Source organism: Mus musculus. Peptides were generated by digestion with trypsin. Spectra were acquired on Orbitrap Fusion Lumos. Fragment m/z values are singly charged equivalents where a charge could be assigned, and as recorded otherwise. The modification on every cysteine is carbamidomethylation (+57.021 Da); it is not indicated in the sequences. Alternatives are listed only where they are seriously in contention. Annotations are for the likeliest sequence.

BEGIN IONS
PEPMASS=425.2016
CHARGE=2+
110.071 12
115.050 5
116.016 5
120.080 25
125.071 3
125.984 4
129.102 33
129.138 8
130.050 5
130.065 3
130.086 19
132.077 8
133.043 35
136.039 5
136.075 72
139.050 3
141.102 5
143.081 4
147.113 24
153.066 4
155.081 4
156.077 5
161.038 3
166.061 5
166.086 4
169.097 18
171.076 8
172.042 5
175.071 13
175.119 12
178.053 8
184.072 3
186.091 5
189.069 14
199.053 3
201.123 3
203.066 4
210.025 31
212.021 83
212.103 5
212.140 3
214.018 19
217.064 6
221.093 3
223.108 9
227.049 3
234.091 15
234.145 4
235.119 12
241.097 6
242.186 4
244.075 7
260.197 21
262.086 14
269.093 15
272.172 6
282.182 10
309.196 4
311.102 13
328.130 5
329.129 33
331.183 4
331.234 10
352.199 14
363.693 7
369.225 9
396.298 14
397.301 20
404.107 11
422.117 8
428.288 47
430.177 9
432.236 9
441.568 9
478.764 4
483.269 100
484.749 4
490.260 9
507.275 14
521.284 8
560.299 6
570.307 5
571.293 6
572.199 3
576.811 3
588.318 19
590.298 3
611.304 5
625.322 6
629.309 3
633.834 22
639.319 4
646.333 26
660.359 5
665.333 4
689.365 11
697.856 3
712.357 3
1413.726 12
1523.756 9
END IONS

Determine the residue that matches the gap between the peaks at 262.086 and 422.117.
Observed difference: 160.031. Matching residue: cysteine (C) with carbamidomethylation. Residue mass: 160.031.

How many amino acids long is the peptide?
A total of 7 residues.

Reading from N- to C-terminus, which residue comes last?
That is lysine (K).

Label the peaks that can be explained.
147.11 (y1 +K), 260.20 (y2 +L), 331.23 (y3 +A), 428.29 (y4 +P), 588.32 (y5 +C), 689.37 (y6 +T), 262.09 (b2 +CT), 422.12 (b3 +C), 129.10 (y1-H2O), 130.09 (y1-NH3), 242.19 (y2-H2O), 571.29 (y5-NH3), 244.08 (b2-H2O), 404.11 (b3-H2O), 572.20 (b5-H2O), 133.04 (a1), 234.09 (a2), 282.18 (PAL internal), 329.13 (CPA internal), 430.18 (TCPA internal)

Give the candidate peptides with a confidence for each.
#1 CTCPALK - 0.99